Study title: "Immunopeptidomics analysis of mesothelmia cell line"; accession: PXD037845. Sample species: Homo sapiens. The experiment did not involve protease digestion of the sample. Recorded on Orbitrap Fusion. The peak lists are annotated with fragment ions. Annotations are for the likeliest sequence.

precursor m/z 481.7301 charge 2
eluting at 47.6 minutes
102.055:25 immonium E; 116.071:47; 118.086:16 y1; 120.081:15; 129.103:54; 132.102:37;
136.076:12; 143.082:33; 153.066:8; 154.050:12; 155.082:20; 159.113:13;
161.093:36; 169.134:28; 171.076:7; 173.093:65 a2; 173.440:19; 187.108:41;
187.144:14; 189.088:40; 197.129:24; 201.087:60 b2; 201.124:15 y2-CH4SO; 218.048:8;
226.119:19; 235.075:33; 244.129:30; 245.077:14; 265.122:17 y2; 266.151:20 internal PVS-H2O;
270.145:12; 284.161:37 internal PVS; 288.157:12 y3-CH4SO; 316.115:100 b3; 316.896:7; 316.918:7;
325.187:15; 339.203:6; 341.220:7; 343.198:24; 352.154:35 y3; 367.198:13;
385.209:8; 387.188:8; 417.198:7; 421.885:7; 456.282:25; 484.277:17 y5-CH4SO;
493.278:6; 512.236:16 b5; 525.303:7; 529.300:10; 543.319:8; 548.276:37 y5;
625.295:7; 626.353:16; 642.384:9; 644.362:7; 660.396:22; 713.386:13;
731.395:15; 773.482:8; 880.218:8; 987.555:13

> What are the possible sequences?
AEDVPVSM[Oxidation]V
How sure: 0.99